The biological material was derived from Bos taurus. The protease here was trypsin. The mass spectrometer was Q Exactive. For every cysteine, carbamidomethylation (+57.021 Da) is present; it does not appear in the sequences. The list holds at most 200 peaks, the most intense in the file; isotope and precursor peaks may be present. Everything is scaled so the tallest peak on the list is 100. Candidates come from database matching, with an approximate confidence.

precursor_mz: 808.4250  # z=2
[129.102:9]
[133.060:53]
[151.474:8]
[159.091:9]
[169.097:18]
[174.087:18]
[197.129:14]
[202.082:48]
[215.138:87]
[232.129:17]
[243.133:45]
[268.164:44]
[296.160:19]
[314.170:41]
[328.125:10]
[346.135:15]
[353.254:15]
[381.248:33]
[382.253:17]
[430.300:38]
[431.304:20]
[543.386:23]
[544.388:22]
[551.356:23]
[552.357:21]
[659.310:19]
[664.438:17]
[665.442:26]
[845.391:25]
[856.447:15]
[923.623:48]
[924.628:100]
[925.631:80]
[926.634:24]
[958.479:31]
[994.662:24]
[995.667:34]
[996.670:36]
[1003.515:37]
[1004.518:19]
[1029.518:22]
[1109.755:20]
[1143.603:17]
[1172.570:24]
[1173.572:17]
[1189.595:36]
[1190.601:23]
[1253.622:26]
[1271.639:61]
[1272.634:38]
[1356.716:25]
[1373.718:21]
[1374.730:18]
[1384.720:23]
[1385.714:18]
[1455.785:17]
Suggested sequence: EIALWFRPEELVN (prob. 0.99)
PTMs: none
Precursor mass error: -3.2 ppm
Explained intensity: 40%
Bond coverage: 8 of 12
Measured neutral mass: 1614.835 Da
Assigned peaks: 215.138 is a2; 1271.639 is b10; 133.060 is y1; 243.133 is b2; 314.170 is b3; 1272.634 is b10 13C; 1003.515 is y8; 1189.595 is y9; 1253.622 is b10-H2O; 1172.570 is y9-NH3; 1190.601 is y9 13C; 1384.720 is b11; 1373.718 is y11; 1004.518 is y8 13C; 296.160 is b3-H2O; 1374.730 is y11 13C; 1385.714 is b11 13C; 232.129 is y2; 1173.572 is y9-NH3 13C; 856.447 is y7; 159.091 is imm(W)